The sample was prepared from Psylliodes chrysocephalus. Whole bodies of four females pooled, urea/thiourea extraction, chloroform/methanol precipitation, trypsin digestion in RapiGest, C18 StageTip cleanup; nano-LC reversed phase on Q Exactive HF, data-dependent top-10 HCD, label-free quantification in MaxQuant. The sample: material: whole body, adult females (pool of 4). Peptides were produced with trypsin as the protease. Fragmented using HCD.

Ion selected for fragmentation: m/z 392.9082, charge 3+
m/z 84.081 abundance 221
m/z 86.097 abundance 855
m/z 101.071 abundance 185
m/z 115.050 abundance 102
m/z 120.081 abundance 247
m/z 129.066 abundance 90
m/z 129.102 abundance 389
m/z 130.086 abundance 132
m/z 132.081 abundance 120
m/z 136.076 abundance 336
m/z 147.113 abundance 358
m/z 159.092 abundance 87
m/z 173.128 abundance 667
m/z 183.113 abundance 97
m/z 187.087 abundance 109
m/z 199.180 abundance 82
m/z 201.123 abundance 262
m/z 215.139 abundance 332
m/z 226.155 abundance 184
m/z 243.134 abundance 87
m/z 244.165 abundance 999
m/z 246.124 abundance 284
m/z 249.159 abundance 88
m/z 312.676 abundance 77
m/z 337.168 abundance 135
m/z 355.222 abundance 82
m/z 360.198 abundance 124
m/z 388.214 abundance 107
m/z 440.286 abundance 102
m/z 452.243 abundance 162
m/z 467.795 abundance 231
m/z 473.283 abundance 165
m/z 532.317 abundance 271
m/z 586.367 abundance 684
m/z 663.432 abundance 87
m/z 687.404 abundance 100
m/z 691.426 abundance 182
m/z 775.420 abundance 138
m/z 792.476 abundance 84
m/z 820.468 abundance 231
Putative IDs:
1. LEQRPIPVPK, high, 99%
Calculated mass: 1175.7026 Da; Mass error: +0.1 ppm; Intensity explained: 48%
Fragment annotation:
- y2, 244.165
- imm. L/I, 86.097
- y1-H2O, 129.102
- y1, 147.113
- a2, 215.139
- y9++, 532.317
- y8++, 467.795
- imm. K-NH3, 84.081
- imm. Q, 101.071
- y2-H2O, 226.155
- y1-NH3, 130.086
- y4, 440.286
- b2, 243.134
- b5++, 312.676